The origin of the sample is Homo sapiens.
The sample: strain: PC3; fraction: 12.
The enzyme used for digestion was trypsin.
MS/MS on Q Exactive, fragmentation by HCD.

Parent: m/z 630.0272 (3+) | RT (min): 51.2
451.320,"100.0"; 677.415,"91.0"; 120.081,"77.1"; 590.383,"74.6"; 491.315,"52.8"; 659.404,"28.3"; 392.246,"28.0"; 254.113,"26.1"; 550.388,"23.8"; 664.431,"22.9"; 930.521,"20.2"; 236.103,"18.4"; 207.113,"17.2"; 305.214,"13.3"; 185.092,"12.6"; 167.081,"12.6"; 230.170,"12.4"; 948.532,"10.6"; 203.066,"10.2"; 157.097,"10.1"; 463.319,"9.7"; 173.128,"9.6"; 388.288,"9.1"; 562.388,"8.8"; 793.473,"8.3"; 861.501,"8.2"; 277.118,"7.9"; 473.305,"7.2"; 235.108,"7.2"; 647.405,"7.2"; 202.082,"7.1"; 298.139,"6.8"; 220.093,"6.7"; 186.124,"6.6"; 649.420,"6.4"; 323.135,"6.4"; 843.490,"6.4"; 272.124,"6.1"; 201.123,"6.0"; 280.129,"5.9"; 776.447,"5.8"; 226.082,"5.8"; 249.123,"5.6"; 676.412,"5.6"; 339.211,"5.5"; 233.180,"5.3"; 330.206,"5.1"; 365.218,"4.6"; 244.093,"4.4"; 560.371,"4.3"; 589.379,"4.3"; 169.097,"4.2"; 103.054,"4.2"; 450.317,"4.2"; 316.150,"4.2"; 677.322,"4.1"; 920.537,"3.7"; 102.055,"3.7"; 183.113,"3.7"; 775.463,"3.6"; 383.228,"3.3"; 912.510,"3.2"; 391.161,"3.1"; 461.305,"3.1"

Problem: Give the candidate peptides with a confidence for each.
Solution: [+304.2071]-SVVSPSSFENVK[+304.2071]
Estimated confidence: confident
Close rivals: -

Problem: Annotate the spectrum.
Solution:
102.055: Imm-E
120.081: Imm-F
157.097: int. SP-CO
167.081: int. SP-H2O
185.092: int. SP
207.113: int. SF-CO
226.082: int. EN-H2O
235.108: int. SF
244.093: int. EN
249.123: int. FE-CO
254.113: int. SPS-H2O
272.124: int. SPS
277.118: int. FE
305.214: tag ion
383.228: int. VVSP
391.161: int. FEN
392.246: b1
451.320: y1
463.319: a2
473.305: b2-H2O
491.315: b2
550.388: y2
562.388: a3
590.383: b3
647.405: y3-NH3
649.420: a4
659.404: b4-H2O
664.431: y3
677.415: b4
775.463: y4-H2O
776.447: y4-NH3
793.473: y4
843.490: b6-H2O
861.501: b6
920.537: a7
930.521: b7-H2O
948.532: b7

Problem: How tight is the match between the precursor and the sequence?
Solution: m/z (calc) = 630.0272; error = -0.1 ppm.

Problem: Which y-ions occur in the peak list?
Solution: y1, y2, y3 and y4.

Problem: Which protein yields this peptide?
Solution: Cell division control protein 42 homolog (CDC42, P60953), residues 83 to 94.